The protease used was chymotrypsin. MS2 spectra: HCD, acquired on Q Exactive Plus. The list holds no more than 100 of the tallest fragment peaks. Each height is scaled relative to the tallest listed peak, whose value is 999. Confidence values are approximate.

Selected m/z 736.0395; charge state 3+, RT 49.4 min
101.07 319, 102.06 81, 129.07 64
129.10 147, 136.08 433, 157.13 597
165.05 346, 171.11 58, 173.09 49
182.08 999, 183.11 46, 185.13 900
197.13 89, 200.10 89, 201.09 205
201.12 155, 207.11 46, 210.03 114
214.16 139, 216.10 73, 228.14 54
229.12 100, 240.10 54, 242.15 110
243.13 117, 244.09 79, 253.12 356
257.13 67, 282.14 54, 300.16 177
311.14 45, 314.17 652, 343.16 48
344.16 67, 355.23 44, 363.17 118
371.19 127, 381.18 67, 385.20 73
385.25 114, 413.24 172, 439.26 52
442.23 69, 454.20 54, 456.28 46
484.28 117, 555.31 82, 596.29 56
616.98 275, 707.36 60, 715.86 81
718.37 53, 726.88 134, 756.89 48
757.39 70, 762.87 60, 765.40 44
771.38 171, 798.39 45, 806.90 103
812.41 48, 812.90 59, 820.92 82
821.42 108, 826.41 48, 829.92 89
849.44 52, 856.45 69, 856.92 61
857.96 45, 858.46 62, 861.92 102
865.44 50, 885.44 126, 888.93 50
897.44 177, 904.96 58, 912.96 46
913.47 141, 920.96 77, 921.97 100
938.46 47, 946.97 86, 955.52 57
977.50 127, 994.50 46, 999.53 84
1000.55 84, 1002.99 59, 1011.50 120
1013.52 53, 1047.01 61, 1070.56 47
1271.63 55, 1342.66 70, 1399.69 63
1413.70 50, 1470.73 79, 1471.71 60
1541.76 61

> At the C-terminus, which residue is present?
It is tyrosine (Y).

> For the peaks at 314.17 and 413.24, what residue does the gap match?
The residue mass of valine (V) is 99.07, which matches the gap of 99.07.

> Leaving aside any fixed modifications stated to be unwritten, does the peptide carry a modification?
None.

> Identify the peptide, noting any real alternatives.
LAEVAAGDDKKGIVDQSQQAY - very strong, 99%

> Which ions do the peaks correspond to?
  101.07 Q immonium
  102.06 E immonium
  129.07 internal AG
  136.08 Y immonium
  157.13 a2
  171.11 internal VA
  173.09 internal AE-CO
  182.08 y1
  185.13 b2
  200.10 internal QA
  201.09 internal AE
  201.12 internal EV-CO
  216.10 internal QS
  229.12 internal EV
  242.15 internal VAA
  244.09 internal DQ
  253.12 y2
  257.13 internal QQ
  282.14 internal AEV-H2O
  300.16 internal AEV
  314.17 b3
  343.16 internal VDQ
  344.16 internal QSQ
  363.17 y3-H2O
  371.19 internal AEVA
  381.18 y3
  413.24 b4
  456.28 a5
  484.28 b5
  555.31 b6
  826.41 y15++
  849.44 b17++
  861.92 y16++
  888.93 y17-NH3++
  897.44 y17++
  904.96 b18-NH3++
  913.47 b18++
  938.46 y18-NH3++
  946.97 y18++
  977.50 b19++
  1002.99 y19-NH3++
  1011.50 y19++
  1047.01 y20++

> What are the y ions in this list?
y1, y2, y3, y15, y16, y17, y18, y19 and y20.

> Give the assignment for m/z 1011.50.
At m/z 1011.50: y19++, corresponding to the last 19 residues (EVAAGDDKKGIVDQSQQAY), charge 2+.

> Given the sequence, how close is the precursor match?
The computed m/z is 736.0377; the error is therefore +2.4 ppm.